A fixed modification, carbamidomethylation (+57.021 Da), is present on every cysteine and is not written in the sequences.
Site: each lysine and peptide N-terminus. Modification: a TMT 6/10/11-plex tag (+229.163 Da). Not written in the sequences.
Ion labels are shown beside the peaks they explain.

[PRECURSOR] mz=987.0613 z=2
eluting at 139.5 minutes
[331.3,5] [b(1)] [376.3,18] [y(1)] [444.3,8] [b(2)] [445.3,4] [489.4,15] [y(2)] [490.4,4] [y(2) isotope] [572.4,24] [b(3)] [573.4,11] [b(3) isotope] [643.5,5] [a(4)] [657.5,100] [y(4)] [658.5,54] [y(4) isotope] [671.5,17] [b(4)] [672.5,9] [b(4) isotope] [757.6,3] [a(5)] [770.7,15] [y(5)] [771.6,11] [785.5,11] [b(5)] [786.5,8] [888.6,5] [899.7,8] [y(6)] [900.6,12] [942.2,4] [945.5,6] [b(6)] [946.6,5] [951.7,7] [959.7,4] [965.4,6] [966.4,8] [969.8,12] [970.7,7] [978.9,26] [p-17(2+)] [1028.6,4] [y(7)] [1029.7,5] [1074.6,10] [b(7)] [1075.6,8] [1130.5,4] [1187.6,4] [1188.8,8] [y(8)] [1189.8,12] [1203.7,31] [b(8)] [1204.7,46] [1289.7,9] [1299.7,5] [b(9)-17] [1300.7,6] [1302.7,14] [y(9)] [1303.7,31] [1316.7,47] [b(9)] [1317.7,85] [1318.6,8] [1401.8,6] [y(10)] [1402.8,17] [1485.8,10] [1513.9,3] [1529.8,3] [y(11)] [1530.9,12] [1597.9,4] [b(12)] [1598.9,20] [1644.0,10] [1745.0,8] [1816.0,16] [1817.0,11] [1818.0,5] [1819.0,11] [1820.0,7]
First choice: TLQVNCEEIPALK [99%]
Modifications: only the fixed ones; Calculated mass: 1972.1069 Da; Intensity explained: 52%; Bonds covered: 11 of 12; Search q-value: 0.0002; Neutral mass: 1972.108 Da

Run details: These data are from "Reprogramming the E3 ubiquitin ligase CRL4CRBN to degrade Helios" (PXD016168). Organism: Homo sapiens. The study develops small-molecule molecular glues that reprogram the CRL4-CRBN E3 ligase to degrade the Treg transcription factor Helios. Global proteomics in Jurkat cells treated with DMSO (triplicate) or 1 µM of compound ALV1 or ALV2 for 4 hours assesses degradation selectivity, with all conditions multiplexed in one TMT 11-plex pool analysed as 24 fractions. The sample: run type: fraction series; strain: Jurkat; material: cells; health: T-cell acute lymphoblastic leukemia cell line; time: 4 hours; tmt channels: vehicle (DMSO) x3, ALV1 1 µM, ALV2 1 µM; fraction: 24. The peptides come from proteins digested with trypsin. Run on Orbitrap Fusion Lumos, fragmented with CID. Fragment masses are of low resolution, good to about 0.5 m/z.